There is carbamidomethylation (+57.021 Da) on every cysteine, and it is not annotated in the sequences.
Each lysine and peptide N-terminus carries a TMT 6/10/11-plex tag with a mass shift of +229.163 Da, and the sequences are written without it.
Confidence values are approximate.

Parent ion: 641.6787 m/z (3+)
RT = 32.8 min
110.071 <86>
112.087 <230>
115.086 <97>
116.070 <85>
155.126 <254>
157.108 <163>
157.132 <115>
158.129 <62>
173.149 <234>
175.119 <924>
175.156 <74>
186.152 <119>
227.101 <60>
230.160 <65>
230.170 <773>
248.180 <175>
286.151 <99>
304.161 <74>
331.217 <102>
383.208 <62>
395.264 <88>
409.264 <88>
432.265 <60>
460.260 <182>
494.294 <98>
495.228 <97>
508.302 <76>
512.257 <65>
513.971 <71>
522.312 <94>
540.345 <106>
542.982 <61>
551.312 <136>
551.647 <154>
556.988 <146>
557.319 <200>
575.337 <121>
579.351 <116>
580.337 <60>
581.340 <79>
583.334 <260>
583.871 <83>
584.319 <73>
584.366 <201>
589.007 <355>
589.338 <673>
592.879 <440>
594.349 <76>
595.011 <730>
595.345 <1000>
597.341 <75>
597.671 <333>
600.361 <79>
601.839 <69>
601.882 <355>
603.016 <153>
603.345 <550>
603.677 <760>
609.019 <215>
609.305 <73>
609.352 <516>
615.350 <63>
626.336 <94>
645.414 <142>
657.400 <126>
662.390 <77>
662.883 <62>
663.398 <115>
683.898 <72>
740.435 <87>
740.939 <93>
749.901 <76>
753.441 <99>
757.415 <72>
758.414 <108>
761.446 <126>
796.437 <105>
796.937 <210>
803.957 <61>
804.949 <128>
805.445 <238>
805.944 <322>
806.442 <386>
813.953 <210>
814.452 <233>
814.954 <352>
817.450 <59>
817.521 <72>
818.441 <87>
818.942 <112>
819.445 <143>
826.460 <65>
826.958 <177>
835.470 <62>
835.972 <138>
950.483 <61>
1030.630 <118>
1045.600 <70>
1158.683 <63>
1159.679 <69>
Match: TEKPERPS[+79.9663]RER
Posterior probability: 90%
Formula: C72[13C]8H138N23[15N]2O27P
Monoisotopic mass: 1922.0141 Da
Precursor error: +0.1 ppm
Matched intensity: 19%
Backbone bonds with an ion: 7 of 10
From protein: Kinesin-like protein KIF23 (KIF23, Q02241)
Protein positions: 663-673
Taxon: Homo sapiens
Observed mass: 1922.014 Da
Order not shown by the fragments: P4-E5, P7-R9
What each peak is: 175.119 y1; 304.161 y2; 331.217 b1; 460.260 b2; 817.521 b3; 409.264 b3(2+); 522.312 b5(2+); 600.361 b6(2+); 157.108 y1-18; 286.151 y2-18; 626.336 y5-98; 761.446 b9-98(2+); 432.265 a2; 609.019 prec-98(3+); 112.087 imm(R-17); 230.170 whole tag

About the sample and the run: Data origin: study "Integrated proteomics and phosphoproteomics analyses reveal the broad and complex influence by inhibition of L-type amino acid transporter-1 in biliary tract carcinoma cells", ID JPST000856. The material is from Homo sapiens. Recorded for this sample: strain: HuCCT1; material: biliary tract cancer cells; extract: IMAC phosphopeptide enrichment. The peptides come from proteins digested with trypsin. Note that the instrument was Q Exactive.